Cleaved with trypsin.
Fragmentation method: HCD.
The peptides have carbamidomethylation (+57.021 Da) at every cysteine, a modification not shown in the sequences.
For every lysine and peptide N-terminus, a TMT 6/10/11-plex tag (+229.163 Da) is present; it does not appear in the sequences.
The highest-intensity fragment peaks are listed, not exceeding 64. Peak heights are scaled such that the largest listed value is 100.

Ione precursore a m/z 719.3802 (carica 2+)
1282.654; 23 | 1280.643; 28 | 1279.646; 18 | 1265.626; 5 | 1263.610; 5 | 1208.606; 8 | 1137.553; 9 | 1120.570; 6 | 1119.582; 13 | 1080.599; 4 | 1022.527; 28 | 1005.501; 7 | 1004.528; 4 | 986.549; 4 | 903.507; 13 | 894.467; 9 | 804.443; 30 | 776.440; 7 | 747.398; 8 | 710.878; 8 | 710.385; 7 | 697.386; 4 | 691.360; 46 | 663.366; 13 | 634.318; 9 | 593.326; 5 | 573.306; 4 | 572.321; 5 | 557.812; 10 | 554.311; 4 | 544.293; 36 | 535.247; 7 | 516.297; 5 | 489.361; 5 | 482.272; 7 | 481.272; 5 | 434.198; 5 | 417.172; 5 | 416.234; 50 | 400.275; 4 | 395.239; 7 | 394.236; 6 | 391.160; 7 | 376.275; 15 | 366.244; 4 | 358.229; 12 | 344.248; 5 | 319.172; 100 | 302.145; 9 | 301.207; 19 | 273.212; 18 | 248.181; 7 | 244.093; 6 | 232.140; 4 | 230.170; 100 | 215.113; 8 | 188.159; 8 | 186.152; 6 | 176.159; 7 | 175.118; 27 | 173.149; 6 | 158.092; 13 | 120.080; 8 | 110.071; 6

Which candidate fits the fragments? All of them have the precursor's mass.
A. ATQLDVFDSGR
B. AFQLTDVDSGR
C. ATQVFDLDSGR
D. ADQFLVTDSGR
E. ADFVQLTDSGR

D, ADQFLVTDSGR. b and y ions with a match: 7 for A, 7 for B, 8 for C, 17 for D and 11 for E.

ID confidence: secure
Ions assigned: y1 = 175.118, y2 = 232.140, y3 = 319.172, y4 = 434.198, y5 = 535.247, y6 = 634.318, y7 = 747.398, y8 = 894.467, y9 = 1022.527, y10 = 1137.553, b1 = 301.207, b2 = 416.234, b3 = 544.293, b4 = 691.360, b5 = 804.443, b6 = 903.507, b8 = 1119.582, y1-NH3 = 158.092, y2-NH3 = 215.113, y3-NH3 = 302.145, y4-NH3 = 417.172, y9-NH3 = 1005.501, b7-H2O = 986.549, a1 = 273.212, a3 = 516.297, a4 = 663.366, int DQ = 244.093, int DQF = 391.160, immonium F = 120.080, cleaved tag = 230.170